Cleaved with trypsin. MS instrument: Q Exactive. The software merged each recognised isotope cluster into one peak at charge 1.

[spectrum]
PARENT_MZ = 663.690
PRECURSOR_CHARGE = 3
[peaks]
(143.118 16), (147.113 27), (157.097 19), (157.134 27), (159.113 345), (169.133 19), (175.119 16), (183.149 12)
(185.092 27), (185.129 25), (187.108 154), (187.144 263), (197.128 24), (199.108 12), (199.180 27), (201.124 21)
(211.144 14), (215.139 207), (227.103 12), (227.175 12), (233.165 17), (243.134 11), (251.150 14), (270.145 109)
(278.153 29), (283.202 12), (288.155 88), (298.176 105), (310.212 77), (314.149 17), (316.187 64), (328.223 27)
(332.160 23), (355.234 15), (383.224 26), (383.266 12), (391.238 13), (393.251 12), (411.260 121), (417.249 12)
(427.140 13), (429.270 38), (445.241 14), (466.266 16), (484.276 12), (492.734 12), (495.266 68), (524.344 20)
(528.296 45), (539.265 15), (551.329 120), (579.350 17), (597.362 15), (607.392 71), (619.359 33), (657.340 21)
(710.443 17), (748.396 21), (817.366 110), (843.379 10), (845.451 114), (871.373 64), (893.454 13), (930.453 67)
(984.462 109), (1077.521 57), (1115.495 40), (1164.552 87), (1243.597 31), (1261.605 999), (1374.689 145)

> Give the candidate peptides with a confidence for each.
SVTLTIIPSFIC(+57.02)EHIMK
Assignment confidence: very strong

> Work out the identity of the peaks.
{"147.113": "y(1)", "157.097": "int(PS-CO)", "159.113": "a(2)", "183.149": "int(IP-CO)", "185.092": "int(PS)", "187.108": "b(2)", "187.144": "int(TL-CO)", "197.128": "int(TL-H2O)", "199.180": "int(II-CO)", "201.124": "int(VT)", "211.144": "int(IP)", "215.139": "int(TL)", "227.175": "int(II)", "251.150": "int(HI)", "270.145": "b(3)-H2O", "278.153": "y(2)", "288.155": "b(3)", "298.176": "int(IPS)", "310.212": "int(LTI-H2O)", "314.149": "int(PSF-H2O)", "316.187": "int(TLT)", "328.223": "int(LTI)", "332.160": "int(PSF)", "391.238": "y(3)", "411.260": "int(IIPS)", "427.140": "int(C(+57.02)EH)", "429.270": "int(TLTI)", "445.241": "int(IPSF)", "484.276": "b(5)-H2O", "528.296": "y(4)", "539.265": "y(8)++", "597.362": "b(6)-H2O", "657.340": "y(5)", "710.443": "b(7)-H2O", "817.366": "y(6)", "930.453": "y(7)", "1077.521": "y(8)", "1164.552": "y(9)", "1243.597": "y(10)-H2O", "1261.605": "y(10)", "1374.689": "y(11)"}

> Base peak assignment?
The ion y(10) gives the peak at m/z 1261.605; it corresponds to the last 10 residues (PSFICEHIMK), charge 1+.

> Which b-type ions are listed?
b2 and b3.

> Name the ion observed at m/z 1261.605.
Peak at m/z 1261.605, assigned y(10): the last 10 residues (PSFICEHIMK), charge 1+.